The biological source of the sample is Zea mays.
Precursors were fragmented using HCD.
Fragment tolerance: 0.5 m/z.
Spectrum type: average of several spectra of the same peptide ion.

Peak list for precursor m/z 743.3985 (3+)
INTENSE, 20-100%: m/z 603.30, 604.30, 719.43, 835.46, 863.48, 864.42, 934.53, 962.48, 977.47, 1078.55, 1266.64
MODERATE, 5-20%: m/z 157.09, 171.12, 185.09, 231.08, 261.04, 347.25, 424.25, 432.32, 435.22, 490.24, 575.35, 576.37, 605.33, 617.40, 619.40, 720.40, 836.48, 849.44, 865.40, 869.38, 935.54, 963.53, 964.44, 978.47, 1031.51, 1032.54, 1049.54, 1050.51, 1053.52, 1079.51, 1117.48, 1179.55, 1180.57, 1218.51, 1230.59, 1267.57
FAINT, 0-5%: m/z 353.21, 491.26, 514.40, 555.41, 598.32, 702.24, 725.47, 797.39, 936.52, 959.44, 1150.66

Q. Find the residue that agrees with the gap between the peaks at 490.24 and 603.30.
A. A residue mass of 113.08, that of leucine or isoleucine (L/I), matches the observed gap of 113.06.

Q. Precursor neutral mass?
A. 2227.174 Da = 3 × (m/z − 1.00728).

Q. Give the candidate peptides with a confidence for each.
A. RLGYLPYVSTTEETAISSLK
Conf.: 0.99

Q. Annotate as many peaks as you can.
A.
ion	m/z
y3	347.25
b7^2	432.32
b4	490.24
b4+i	491.26
a5	575.35
b5	603.30
b5+i	604.30
b11-H2O^2	617.40
y7	719.43
y7+i	720.40
a7	835.46
b7	863.48
b7+i	864.42
a8	934.53
y9-H2O	959.44
b8	962.48
b8+i	963.53
y9	977.47
y9+i	978.47
b9-H2O	1031.51
b9	1049.54
b9+i	1050.51
y10	1078.55
y10+i	1079.51
b10	1150.66
y11	1179.55
y11+i	1180.57
y12	1266.64
y12+i	1267.57

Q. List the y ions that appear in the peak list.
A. y3, y7, y9, y10, y11 and y12.

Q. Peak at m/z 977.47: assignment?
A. The ion observed at m/z 977.47 is y9. It represents the last 9 residues (EETAISSLK), charge 1+.

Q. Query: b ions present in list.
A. b4, b5, b7, b8, b9 and b10.